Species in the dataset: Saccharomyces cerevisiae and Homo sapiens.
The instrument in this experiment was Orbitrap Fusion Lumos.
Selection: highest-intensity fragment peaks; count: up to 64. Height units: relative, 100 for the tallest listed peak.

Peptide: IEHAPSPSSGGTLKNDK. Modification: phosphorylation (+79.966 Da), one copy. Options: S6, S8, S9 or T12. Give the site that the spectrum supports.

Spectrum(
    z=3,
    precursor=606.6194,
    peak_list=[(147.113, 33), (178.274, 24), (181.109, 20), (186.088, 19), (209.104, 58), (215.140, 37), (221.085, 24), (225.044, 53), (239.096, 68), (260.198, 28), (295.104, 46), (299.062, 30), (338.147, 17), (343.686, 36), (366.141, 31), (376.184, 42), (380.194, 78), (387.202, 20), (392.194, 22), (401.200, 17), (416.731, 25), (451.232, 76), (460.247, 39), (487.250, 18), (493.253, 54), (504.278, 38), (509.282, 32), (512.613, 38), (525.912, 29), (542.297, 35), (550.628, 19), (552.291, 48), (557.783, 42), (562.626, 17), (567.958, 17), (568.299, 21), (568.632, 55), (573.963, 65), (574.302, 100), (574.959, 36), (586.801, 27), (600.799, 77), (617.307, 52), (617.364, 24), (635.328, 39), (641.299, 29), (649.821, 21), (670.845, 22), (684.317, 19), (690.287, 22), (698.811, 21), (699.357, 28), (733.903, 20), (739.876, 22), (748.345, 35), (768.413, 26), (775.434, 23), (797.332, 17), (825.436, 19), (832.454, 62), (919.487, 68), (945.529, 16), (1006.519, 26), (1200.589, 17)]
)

Site assignment: S6 (IEHAPS[Phospho]PSSGGTLKNDK). Placement on S6 fits y11++ at 552.291 and y10+ at 1006.519; placement on S8 does not. Localization to S6 is in line with y9++ at 460.247, y11++ at 552.291 and y9+ at 919.487; localization to S9 is not. ion(s): y11++ at 552.291, y8+ at 832.454 and y9+ at 919.487 | fits: S6 | does not fit: T12.

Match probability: 99%
What each peak is: 147.113 = y1+, 215.140 = a2+, 338.147 = internal-EHA, 376.184 = y3+, 380.194 = b3+, 401.200 = b8-H3PO4++, 416.731 = y8++, 451.232 = b4+, 460.247 = y9++, 487.250 = y4-NH3+, 504.278 = y4+, 525.912 = y15+++, 552.291 = y11++, 573.963 = precursor-H3PO4+++, 574.302 = precursor-H3PO4+++ iso1, 586.801 = y12-H3PO4++, 617.307 = b6-H3PO4+, 617.364 = y5+, 635.328 = y13-H3PO4++, 670.845 = y14-H3PO4++, 684.317 = y13++, 775.434 = y7+, 832.454 = y8+, 919.487 = y9+, 1006.519 = y10+